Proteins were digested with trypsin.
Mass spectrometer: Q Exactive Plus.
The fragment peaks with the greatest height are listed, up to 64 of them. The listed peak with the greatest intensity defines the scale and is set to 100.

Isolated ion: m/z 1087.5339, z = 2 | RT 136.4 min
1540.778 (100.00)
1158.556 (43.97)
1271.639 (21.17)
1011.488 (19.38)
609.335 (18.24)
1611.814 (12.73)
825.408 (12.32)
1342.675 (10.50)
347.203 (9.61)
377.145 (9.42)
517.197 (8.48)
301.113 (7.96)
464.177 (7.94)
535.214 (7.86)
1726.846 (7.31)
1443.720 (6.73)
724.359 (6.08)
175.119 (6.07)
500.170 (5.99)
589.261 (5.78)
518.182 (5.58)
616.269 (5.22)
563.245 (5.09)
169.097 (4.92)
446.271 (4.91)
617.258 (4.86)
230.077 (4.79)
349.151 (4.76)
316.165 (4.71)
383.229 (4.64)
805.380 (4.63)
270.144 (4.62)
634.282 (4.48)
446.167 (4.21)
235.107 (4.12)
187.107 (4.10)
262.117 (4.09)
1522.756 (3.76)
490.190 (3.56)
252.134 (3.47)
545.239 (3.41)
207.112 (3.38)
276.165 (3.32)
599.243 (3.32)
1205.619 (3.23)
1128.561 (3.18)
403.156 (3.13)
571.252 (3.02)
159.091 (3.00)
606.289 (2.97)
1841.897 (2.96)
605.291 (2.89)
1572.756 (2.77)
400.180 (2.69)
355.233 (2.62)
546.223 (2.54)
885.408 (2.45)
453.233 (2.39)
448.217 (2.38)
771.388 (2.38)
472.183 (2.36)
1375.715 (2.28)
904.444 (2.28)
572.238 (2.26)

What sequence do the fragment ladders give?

The precursor sits at m/z 1087.5339 with charge 2+, so the neutral mass is 2173.053 Da.

Start at 19.018 (water plus a proton) and follow the y series from the C-terminus:
y1 175.119: +156.101 = R
y2 276.165: +101.046 = T
y3 347.203: +71.038 = A
y4 446.271: +99.068 = V
y5 609.335: +163.064 = Y
y6 724.359: +115.024 = D
y7 825.408: +101.049 = T
y8 1011.488: +186.080 = W
y9 1158.556: +147.068 = F
y10 1271.639: +113.083 = L/I
y11 1342.675: +71.036 = A
y12 1443.720: +101.045 = T
y13 1540.778: +97.058 = P
y14 1611.814: +71.036 = A
y15 1726.846: +115.032 = D
End of the y ladder to MH+: 447.21 = residues left unassigned

The b ions, taken from the N-terminus, build up from a proton (1.007):
b2 187.107: +186.100 = maybe S + V; order not shown
b4 448.217: +261.110 = maybe F + N; order not shown
b5 563.245: +115.028 = D
b6 634.282: +71.037 = A

Partial sequence: <186.100><261.110>DAPTALFWTDYVATR. Any L could be I.

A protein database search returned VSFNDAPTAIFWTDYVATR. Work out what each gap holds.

Gap 186.100 -> VS (186.100)
Gap 261.110 -> FN (261.111)
The whole peptide comes to 2173.048 Da, against 2173.053 measured.

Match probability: 0.99
Fragment assignments: imm. W at 159.09, b2-H2O at 169.10, y1 at 175.12, b2 at 187.11, internal SF-CO at 207.11, internal ND at 230.08, internal SF at 235.11, internal APT-H2O at 252.13, internal FN at 262.12, internal APT at 270.14, y2 at 276.17, internal NDA at 301.11, b3-H2O at 316.17, y3 at 347.20, internal SFN at 349.15, internal FND at 377.15, internal PTAI at 383.23, y4 at 446.27, b4 at 448.22, internal SFND at 464.18, b5-H2O at 545.24, b5-NH3 at 546.22, b5 at 563.25, a6 at 606.29, y5 at 609.34, b6-H2O at 616.27, b6-NH3 at 617.26, b6 at 634.28, y6 at 724.36, y7 at 825.41, b9-H2O at 885.41, y8 at 1011.49, y9 at 1158.56, y10 at 1271.64, y11 at 1342.68, y12 at 1443.72, y13-H2O at 1522.76, y13 at 1540.78, y14 at 1611.81, y15 at 1726.85